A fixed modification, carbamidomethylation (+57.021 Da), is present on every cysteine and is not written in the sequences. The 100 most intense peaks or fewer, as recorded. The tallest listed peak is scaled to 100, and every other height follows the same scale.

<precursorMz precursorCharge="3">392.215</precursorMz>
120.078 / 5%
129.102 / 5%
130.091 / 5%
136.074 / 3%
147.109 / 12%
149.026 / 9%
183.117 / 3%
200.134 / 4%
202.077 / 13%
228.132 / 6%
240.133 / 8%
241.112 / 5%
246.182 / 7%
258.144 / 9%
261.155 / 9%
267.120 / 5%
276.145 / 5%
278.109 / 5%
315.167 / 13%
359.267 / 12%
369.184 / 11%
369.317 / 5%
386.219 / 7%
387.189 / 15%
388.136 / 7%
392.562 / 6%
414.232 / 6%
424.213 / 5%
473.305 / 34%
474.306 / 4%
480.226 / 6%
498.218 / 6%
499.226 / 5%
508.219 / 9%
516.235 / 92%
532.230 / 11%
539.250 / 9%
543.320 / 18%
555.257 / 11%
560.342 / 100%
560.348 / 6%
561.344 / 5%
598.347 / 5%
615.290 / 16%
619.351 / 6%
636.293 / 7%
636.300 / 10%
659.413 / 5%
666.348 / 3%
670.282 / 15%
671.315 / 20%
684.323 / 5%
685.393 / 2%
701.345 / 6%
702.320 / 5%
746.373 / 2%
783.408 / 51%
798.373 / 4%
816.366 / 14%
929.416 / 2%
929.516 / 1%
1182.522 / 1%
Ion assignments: 246.182 is y2 +VK; 359.267 is y3 +L; 473.305 is y4 +N; 560.342 is y5 +S; 659.413 is y6 +V; 258.144 is b2 +KE; 387.189 is b3 +E; 516.235 is b4 +E; 615.290 is b5 +V; 702.320 is b6 +S; 816.366 is b7 +N; 129.102 is y1-H2O; 543.320 is y5-NH3; 240.133 is b2-H2O; 369.184 is b3-H2O; 498.218 is b4-H2O; 684.323 is b6-H2O; 798.373 is b7-H2O; 386.219 is p-H2O^3; 315.167 is internal SNL; 388.136 is internal EEE; 474.306 is y4+i; 561.344 is y5+i
Interpretation: KEEEVSNLVK - 0.99
PTMs: none
Chemical formula: C50H87N13O19
Theoretical neutral mass: 1173.6241 Da
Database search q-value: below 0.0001
Order not fixed by the main ion series: K1-E2, V9-K10

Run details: Protease for the digest: trypsin.